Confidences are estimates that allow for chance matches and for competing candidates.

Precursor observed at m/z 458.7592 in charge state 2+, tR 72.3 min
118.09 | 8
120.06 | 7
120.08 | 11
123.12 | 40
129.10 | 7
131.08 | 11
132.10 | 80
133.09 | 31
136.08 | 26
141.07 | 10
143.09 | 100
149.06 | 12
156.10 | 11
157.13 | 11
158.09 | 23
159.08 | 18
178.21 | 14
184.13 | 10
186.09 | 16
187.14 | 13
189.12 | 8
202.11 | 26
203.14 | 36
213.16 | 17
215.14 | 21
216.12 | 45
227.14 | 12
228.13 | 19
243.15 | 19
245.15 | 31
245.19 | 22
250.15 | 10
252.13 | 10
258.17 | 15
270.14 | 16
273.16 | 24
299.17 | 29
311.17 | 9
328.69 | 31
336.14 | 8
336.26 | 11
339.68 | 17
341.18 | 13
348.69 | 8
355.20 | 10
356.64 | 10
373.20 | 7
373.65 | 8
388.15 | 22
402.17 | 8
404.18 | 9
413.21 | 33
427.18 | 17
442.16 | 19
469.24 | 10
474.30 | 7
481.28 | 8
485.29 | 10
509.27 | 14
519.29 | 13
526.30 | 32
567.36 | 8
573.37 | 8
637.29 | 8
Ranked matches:
1. NAINITSAL (confidence 99%)
Chemical formula: C39H69N11O14 | Calculated monoisotopic mass: 915.5025 Da | Error: +1.4 ppm | Explained intensity: 22% | Protein match: Epsilon-sarcoglycan (SGCE, O43556) | Taxon: Homo sapiens | Observed mass: 915.504 Da | Order taken from the database: N1-A2, T6-S7
Annotated peaks: 132.10 = y1, 203.14 = y2, 413.21 = b4, 526.30 = b5, 299.17 = b3, 158.09 = a2, 186.09 = b2, 509.27 = b5-NH3

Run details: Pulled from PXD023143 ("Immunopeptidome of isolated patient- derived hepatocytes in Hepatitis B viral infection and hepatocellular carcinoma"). The biological source of the sample is Homo sapiens. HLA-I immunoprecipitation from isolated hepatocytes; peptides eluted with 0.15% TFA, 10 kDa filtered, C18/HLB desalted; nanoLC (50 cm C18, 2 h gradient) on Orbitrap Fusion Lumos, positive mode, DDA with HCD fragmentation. Enzyme field: none; sample not digested. Mass spectrometer: Orbitrap Fusion Lumos. Fragmentation method: HCD.